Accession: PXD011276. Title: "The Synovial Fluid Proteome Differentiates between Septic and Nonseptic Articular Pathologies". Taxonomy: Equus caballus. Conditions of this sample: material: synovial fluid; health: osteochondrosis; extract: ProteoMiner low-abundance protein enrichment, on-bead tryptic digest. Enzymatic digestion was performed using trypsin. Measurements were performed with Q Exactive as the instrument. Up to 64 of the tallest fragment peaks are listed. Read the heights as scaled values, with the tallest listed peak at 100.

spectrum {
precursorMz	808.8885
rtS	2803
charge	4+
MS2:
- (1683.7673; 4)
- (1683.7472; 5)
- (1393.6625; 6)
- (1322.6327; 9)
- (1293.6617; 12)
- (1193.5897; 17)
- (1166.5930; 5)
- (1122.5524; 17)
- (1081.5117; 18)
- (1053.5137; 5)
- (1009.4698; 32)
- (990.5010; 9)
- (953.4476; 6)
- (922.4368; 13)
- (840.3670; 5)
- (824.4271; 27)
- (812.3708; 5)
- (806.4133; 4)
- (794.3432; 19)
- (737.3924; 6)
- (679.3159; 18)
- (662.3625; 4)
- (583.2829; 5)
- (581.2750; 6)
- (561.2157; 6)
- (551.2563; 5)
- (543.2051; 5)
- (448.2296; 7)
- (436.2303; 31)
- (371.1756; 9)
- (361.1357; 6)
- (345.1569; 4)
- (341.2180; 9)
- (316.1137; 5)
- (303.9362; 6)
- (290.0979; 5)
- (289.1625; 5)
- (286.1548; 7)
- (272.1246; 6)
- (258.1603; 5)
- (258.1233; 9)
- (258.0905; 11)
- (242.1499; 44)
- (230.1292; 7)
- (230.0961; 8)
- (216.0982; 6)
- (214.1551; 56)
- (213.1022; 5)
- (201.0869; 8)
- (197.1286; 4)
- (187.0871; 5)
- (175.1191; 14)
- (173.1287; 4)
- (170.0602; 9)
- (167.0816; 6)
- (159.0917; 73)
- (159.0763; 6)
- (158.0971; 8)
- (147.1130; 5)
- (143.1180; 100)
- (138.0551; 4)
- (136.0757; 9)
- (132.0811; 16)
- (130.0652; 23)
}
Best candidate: [+57.0215]-LAVTTHGSPC[+57.0215]LVWASSDAEALSKDQDFNR [favoured, 70%]
Neutral mass: 3231.525 Da
What each peak is:
143.1180	a1
159.0917	immonium W
214.1551	a2
242.1499	b2
1009.4698	y8
436.2303	y3
824.4271	b8
794.3432	y6
679.3159	y5
1081.5117	b10
1193.5897	y10
1122.5524	y9
175.1191	y1
922.4368	y7
1293.6617	b12
258.0905	PC[+57.0215] internal
341.2180	b3
371.1756	PC[+57.0215]L internal
1322.6327	y11
258.1233	WA internal
230.0961	PC[+57.0215]-CO internal
201.0869	AE internal
286.1548	VW internal
230.1292	WA-CO internal
361.1357	ASSD internal
159.0763	AS internal
272.1246	AEA internal
1393.6625	y12
737.3924	b7
316.1137	DAE internal
289.1625	y2
551.2563	y4
1053.5137	a10
290.0979	SSD internal
258.1603	VW-CO internal
345.1569	WAS internal
806.4133	b8-H2O
662.3625	b6-H2O